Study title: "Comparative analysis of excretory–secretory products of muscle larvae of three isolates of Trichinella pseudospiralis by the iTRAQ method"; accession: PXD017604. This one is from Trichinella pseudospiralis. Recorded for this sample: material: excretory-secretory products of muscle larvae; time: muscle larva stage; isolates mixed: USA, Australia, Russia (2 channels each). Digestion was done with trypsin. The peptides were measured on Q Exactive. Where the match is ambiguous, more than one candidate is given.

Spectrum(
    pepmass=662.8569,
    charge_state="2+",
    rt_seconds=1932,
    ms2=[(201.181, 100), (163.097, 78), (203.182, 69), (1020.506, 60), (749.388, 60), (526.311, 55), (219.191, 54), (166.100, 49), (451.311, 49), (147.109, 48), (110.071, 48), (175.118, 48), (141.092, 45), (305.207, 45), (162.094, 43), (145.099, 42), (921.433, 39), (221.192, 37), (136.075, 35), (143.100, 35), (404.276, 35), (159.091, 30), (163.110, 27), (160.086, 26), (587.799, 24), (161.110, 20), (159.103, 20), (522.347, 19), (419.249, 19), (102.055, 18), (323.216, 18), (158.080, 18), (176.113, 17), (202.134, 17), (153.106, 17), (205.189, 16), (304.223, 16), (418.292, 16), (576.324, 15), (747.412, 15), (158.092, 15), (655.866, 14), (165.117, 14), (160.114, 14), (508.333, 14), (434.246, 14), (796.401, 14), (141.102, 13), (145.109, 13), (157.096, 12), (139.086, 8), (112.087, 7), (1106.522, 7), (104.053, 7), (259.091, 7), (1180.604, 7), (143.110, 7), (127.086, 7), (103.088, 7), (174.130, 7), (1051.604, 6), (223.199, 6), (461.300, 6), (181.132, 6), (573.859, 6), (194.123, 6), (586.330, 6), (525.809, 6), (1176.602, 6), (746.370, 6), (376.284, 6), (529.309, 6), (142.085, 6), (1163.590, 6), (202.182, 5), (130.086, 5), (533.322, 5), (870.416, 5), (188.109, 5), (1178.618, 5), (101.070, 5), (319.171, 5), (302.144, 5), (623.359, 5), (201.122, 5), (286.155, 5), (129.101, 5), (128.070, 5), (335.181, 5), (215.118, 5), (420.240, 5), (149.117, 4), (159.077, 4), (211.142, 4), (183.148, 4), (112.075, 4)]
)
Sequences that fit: {"[iTRAQ8plex]-VGDYGPLSGR": 0.99}
Modifications: an iTRAQ 8-plex tag on the N-terminus | Molecular formula: C51[13C]7H93N16[15N]O18 | Error: -7.3 ppm | Explained intensity: 16% | From protein: cathepsin X (Ctsz, A0A0V1JYR0) | Location: 198-207 | Organism: Trichinella pseudospiralis | Residues the ladder does not order: P6-L7, S8-G9
Fragment matches: imm R-NH3 (112.087), imm Y (136.075), y1-NH3 (158.092), y1 (175.118), y3-NH3 (302.144), y3 (319.171), a1 (376.284), b1 (404.276), b2 (461.300), y5 (529.309), b3 (576.324), y6 (586.330), y7 (749.388), b5 (796.401), y9 (921.433)